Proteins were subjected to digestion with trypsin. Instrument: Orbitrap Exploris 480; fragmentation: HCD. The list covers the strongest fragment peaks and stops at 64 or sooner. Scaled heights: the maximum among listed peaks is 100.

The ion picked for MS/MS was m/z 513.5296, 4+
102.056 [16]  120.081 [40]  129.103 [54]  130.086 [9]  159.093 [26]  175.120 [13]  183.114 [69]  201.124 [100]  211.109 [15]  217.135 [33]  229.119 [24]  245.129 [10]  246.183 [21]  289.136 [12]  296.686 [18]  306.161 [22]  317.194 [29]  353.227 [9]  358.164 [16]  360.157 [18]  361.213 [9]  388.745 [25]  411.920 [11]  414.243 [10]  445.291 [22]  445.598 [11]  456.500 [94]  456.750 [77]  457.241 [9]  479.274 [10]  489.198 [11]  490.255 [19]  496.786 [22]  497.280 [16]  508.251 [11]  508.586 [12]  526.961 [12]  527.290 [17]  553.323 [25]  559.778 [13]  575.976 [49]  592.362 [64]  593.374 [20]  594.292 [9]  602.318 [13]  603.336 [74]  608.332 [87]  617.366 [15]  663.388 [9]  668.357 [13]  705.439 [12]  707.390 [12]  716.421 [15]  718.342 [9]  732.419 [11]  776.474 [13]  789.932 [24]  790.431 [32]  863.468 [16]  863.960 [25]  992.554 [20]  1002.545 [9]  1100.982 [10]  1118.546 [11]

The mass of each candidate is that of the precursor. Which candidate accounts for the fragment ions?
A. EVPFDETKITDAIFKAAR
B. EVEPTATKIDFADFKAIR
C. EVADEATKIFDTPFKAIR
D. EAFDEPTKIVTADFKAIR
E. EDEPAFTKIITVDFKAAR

A, sequence EVPFDETKITDAIFKAAR.

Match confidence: high, 99%
Assigned peaks: a1 (102.056); immonium F (120.081); y1 (175.120); a2 (201.124); b2-H2O (211.109); internal-PF-CO (217.135); b2 (229.119); internal-PF (245.129); y5^2 (296.686); y3 (317.194); y6^2 (353.227); internal-PFD (360.157); y7^2 (388.745); y11^3 (411.920); y4 (445.291); y12^3 (445.598); y16^4 (456.500); y16^4 13C (456.750); internal-PFDE (489.198); y9^2 (496.786); y14^3 (526.961); y14^3 13C (527.290); y10^2 (553.323); y15^3 (575.976); y5 (592.362); y16^3 (608.332); y11^2 (617.366); y6 (705.439); internal-PFDETK (718.342); y13^2 (732.419); y7 (776.474); y14^2 (789.932); y14^2 13C (790.431); y15^2 (863.468); y9 (992.554)